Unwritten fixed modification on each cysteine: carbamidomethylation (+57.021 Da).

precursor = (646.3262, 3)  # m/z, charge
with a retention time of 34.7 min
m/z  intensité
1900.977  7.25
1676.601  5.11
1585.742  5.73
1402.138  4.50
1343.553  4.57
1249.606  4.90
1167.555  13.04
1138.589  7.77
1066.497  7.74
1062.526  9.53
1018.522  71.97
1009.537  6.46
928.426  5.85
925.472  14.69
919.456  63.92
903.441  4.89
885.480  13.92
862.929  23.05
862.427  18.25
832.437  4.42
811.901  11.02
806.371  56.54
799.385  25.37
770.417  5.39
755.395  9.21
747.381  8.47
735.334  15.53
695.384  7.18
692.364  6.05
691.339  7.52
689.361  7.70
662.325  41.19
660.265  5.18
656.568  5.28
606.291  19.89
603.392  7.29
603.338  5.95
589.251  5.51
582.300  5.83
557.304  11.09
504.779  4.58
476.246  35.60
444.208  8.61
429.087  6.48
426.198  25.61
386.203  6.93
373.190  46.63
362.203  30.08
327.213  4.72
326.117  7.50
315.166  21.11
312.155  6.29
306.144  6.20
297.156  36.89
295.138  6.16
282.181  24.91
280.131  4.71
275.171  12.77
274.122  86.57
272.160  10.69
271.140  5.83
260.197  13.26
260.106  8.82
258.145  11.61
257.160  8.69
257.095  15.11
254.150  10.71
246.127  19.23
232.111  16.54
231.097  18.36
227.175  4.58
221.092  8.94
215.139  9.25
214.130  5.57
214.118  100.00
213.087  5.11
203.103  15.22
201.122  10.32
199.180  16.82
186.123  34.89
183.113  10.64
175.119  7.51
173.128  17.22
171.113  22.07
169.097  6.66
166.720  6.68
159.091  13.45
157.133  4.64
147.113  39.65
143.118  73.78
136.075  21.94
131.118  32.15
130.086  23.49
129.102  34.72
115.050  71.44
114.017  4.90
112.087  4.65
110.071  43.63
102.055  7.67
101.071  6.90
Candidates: {"[+43.0058]-AVTELGRPAAEHWNSQK": 0.99}
Chemical formula: C83H129N27O27
Calculated mass: 1935.9551 Da
Precursor error: +0.9 ppm
Intensity explained: 43%
Precursor neutral mass: 1935.957 Da
Stretches of unproven order: L5-R7, P8-A10
Assignments: 147.113: y(1); 275.171: y(2); 362.203: y(3); 476.246: y(4); 662.325: y(5); 799.385: y(6); 928.426: y(7); 1167.555: y(10); 747.381: y(13)++; 811.901: y(14)++; 862.427: y(15)++; 115.050: b(1); 214.118: b(2); 315.166: b(3); 444.208: b(4); 770.417: b(7); 1009.537: b(10); 1138.589: b(11); 129.102: y(1)-H2O; 130.086: y(1)-NH3; 257.160: y(2)-H2O; 258.145: y(2)-NH3; 903.441: y(16)-NH3++; 297.156: b(3)-H2O; 426.198: b(4)-H2O; 186.123: a(2); 327.213: int LGR; 101.071: immonium Q; 102.055: immonium E; 110.071: immonium H; 112.087: immonium R-NH3; 159.091: immonium W; 862.929: y(15)++ iso1

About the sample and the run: Species sampled: Homo sapiens. Peptide fragmentation: HCD.